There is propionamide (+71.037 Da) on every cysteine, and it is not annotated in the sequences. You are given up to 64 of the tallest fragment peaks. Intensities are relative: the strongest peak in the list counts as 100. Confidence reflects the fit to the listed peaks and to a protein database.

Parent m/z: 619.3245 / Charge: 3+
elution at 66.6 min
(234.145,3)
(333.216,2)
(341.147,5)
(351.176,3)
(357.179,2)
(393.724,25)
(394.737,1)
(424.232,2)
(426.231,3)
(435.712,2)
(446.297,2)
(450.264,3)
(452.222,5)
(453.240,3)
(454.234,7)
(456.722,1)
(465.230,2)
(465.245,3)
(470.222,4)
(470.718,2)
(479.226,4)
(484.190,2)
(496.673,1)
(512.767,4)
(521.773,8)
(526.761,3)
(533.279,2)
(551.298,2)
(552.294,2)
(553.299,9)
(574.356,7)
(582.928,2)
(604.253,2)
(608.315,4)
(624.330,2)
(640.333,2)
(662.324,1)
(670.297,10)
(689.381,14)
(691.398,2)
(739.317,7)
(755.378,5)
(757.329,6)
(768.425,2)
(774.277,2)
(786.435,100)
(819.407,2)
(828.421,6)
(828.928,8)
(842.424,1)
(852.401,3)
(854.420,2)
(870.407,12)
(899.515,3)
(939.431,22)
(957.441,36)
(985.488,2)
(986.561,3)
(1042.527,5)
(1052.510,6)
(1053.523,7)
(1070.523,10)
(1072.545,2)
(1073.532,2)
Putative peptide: SLGGHVGFDSLPDQLVSK
Reliability: 0.99
Modified residues: none
Formula: C82H130N22O27
Matched intensity: 79%
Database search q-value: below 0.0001
Taxon: Homo sapiens
Order taken from the database: S1-L2, G3-H5, S17-K18
Assignments: y(2)+ at 234.15, y(3)+ at 333.22, internal-PDQ at 341.15, internal-GGHV at 351.18, internal-DQL at 357.18, y(7)++ at 393.72, a(5)+ at 424.23, b(9)++ at 435.71, y(4)+ at 446.30, y(8)++ at 450.26, b(5)+ at 452.22, b(10)-H2O++ at 470.22, b(10)++ at 479.23, b(11)-H2O++ at 526.76, b(6)-H2O+ at 533.28, b(6)+ at 551.30, internal-PDQLV at 553.30, y(5)+ at 574.36, b(7)+ at 608.32, internal-PDQLVS at 640.33, y(6)+ at 689.38, b(8)+ at 755.38, y(7)-H2O+ at 768.43, y(7)+ at 786.44, y(16)-H2O++ at 819.41, y(16)++ at 828.42, y(16)++ isotope at 828.93, b(9)-H2O+ at 852.40, b(9)+ at 870.41, y(8)+ at 899.52, b(10)-H2O+ at 939.43, b(10)+ at 957.44, y(9)+ at 986.56, a(11)+ at 1042.53, b(11)-H2O+ at 1052.51, b(11)+ at 1070.52

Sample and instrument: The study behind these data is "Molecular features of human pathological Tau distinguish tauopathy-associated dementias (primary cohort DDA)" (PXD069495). Source organism: Homo sapiens. Experimental condition: material: cerebral cortex; clinical group: chronic traumatic encephalopathy; extract: sarkosyl-insoluble fraction. Digest: trypsin. Acquisition was done on timsTOF Pro.